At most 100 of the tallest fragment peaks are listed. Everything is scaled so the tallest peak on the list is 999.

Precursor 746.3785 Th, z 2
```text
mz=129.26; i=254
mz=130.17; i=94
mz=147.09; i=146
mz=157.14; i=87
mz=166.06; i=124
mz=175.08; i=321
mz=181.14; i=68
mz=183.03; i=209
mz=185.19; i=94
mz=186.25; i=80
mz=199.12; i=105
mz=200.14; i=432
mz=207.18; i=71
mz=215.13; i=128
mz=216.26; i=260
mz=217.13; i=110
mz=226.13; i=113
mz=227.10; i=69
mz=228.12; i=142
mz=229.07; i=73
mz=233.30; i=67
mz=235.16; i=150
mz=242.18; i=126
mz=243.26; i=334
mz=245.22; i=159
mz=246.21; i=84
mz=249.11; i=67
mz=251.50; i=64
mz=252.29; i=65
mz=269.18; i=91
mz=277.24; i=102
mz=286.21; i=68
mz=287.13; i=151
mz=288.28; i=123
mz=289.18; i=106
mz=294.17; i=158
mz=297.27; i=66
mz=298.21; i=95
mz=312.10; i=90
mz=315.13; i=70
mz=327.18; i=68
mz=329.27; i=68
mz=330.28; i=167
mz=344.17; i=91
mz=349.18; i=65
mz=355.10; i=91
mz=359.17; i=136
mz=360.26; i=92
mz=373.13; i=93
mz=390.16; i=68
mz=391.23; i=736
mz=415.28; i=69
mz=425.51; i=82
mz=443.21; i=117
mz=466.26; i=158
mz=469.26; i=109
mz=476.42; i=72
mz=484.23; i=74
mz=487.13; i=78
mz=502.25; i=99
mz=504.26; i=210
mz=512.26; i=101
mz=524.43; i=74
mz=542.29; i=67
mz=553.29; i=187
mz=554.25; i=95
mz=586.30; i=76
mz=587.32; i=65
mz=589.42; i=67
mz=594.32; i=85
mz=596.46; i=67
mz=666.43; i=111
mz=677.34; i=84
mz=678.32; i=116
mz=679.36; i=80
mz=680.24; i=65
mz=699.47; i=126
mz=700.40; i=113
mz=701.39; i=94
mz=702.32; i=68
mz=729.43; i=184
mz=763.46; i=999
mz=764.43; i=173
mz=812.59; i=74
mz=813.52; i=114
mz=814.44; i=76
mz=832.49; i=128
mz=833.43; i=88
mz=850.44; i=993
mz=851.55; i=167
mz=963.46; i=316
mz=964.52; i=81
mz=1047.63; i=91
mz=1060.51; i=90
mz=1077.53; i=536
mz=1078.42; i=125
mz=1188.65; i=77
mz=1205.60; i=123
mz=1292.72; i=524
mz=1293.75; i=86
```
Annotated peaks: 175.08 -> y_1 +R; 466.26 -> y_4 +GFS; 553.29 -> y_5 +S; 666.43 -> y_6 +L; 763.46 -> y_7 +P; 850.44 -> y_8 +S; 963.46 -> y_9 +L; 1077.53 -> y_10 +N; 1205.60 -> y_11 +Q; 1292.72 -> y_12 +S; 200.14 -> b_2 +AQ; 287.13 -> b_3 +S; 415.28 -> b_4 +Q; 729.43 -> b_7 +NLS; 157.14 -> y_1-H2O; 391.23 -> y_3-H2O; 832.49 -> y_8-H2O; 1060.51 -> y_10-NH3; 1188.65 -> y_11-NH3; 183.03 -> b_2-NH3; 269.18 -> b_3-H2O; 512.26 -> b_5-NH3; 764.43 -> y_7 iso1; 851.55 -> y_8 iso1; 964.52 -> y_9 iso1; 1078.42 -> y_10 iso1; 1293.75 -> y_12 iso1
Matches:
1) AQSQNLSPLSGFSR: high
Modified residues: none; Precursor mass error: -3.6 ppm; Intensity explained: 49%; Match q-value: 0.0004; Protein's organism: Homo sapiens; Termini: one end was not made by the enzyme; Order not fixed by the main ion series: A1-Q2, G11-S13

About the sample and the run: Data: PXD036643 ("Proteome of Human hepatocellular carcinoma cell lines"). The material is from Homo sapiens. Sample conditions: run type: fraction series; strain: HCCLM3; material: cultured cells; health: hepatocellular carcinoma; medium: DMEM with 10% fetal bovine serum; extract: whole-cell lysate tryptic peptides, high-pH reversed-phase fractionated; fraction: 5. Peptides were produced with trypsin as the protease. The fragmentation method was HCD, and the measurements were made on Q Exactive HF. Fragment m/z values are accurate only to about 0.5.